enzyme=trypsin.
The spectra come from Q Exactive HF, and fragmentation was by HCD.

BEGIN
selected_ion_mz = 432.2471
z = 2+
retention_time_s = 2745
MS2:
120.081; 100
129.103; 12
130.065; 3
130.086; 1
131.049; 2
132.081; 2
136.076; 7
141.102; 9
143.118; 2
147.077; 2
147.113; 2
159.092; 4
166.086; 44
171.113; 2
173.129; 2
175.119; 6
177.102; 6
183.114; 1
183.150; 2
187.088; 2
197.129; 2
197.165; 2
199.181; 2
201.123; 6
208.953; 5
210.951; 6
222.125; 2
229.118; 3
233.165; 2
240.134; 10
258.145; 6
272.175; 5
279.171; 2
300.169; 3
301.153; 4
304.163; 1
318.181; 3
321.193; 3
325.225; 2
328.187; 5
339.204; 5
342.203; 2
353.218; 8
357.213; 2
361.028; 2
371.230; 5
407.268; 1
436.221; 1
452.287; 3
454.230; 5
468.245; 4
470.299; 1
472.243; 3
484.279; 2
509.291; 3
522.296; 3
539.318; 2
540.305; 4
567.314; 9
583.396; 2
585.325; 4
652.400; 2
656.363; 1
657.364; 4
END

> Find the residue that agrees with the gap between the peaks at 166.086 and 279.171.
It works out to 113.085, which fits leucine or isoleucine (L/I) (residue mass 113.084).

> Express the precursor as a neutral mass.
Mass (neutral) 862.480 Da, computed as (m/z − 1.00728) × 2.

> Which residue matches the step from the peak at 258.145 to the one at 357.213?
The residue matching the gap of 99.068 is valine (V), residue mass 99.068.

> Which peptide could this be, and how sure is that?
EKVDLLF - 0.95

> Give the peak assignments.
Imm-F at 120.081; y1 at 166.086; int. DL-28 at 201.123; int. DL at 229.118; b2-18 at 240.134; b2 at 258.145; y2 at 279.171; int. VDL at 328.187; b3-18 at 339.204; int. DLL at 342.203; b3 at 357.213; b4-18 at 454.230; b4 at 472.243; b5-18 at 567.314; b5 at 585.325

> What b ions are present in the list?
b2, b3, b4 and b5.

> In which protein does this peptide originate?
Electron transfer flavoprotein subunit beta (Etfb, Q9DCW4), residues 115 to 121 (other genes whose proteins hold it: 1).

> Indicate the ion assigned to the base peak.
Identity of m/z 120.081: Imm-F - the immonium ion of phenylalanine.